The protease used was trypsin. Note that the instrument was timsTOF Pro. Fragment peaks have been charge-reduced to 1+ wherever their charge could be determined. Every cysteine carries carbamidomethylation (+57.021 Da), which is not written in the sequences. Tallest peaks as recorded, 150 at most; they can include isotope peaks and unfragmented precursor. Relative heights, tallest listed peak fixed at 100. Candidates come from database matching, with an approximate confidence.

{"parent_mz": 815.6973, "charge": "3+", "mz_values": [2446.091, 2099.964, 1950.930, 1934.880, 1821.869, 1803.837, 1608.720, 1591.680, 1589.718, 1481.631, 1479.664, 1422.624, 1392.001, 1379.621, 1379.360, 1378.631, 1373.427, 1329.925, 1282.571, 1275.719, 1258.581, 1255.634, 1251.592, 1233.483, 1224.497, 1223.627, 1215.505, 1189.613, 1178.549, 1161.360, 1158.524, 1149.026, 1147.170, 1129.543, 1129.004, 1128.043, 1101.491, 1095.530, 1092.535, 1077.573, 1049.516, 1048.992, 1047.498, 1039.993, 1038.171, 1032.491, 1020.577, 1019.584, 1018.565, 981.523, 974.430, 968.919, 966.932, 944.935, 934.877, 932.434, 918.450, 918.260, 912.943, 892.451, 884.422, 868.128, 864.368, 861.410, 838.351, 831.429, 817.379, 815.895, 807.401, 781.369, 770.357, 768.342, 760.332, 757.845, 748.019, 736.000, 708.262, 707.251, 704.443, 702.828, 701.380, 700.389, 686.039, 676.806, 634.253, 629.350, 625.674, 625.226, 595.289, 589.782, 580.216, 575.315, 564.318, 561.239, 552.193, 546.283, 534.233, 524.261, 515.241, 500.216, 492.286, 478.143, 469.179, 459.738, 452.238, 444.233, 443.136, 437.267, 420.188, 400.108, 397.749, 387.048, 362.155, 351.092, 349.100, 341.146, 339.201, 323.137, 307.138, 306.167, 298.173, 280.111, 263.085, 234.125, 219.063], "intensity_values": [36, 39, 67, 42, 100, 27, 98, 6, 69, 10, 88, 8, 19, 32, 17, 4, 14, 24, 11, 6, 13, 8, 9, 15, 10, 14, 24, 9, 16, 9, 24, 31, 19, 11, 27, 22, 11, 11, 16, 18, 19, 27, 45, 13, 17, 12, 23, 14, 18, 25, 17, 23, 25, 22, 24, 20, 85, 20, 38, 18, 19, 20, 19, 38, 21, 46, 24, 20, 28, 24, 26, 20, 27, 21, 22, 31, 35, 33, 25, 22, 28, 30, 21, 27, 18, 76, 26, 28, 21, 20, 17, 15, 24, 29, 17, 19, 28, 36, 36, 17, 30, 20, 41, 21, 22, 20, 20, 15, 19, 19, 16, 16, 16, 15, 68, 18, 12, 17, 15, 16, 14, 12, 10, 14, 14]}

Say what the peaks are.
mz,ion
492.286,y4
629.350,y5 +H
700.389,y6 +A
831.429,y7 +M
918.450,y8 +S
459.738,y8++
1047.498,y9 +E
524.261,y9++
1178.549,y10 +M
589.782,y10++
1378.631,y12 +EA
1479.664,y13 +T
1821.869,y16 +TLQ
1048.992,y18++ +FQ
1129.004,y19++ +C
349.100,b3 +MGC
838.351,b7
515.241,y9-H2O++
1589.718,y14-H2O
1803.837,y16-H2O
966.932,y17-NH3++
1039.993,y18-H2O++
1149.026,y20-NH3++
707.251,b6-H2O
708.262,b6-NH3

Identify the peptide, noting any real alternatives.
MGCFQTLQTEAMESMAHGLFR [99%]

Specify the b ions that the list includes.
b3 and b7.